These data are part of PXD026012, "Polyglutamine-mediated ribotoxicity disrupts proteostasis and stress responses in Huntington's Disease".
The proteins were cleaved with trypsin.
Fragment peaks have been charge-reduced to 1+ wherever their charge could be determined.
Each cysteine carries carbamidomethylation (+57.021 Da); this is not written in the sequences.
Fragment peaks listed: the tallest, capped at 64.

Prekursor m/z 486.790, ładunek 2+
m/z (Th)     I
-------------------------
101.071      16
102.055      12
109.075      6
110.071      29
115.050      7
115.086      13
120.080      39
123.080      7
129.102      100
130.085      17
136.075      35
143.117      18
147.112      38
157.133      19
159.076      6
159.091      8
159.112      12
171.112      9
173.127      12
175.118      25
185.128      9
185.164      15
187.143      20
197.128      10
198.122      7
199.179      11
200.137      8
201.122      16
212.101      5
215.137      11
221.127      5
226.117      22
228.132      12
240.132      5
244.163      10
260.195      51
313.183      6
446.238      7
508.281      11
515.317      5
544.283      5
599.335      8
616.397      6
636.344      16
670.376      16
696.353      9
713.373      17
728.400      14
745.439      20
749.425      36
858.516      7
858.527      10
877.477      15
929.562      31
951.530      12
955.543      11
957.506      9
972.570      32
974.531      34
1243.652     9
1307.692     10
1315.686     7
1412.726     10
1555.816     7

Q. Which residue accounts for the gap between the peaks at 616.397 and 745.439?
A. The match is glutamate (E): gap 129.042, residue mass 129.043.

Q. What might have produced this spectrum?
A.
1. [Carbamyl]-ALEKIDLK [high, 90%]

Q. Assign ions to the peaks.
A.
| m/z | ion |
|---|---|
| 147.112 | y(1) |
| 260.195 | y(2) |
| 616.397 | y(5) |
| 745.439 | y(6) |
| 858.527 | y(7) |
| 115.050 | b(1) |
| 228.132 | b(2) |
| 713.373 | b(6) |
| 129.102 | y(1)-H2O |
| 130.085 | y(1)-NH3 |
| 696.353 | b(6)-NH3 |
| 200.137 | a(2) |
| 972.570 | precursor |
| 102.055 | E immonium |

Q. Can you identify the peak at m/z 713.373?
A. m/z 713.373, ion b(6), the first 6 residues (ALEKID), charge 1+.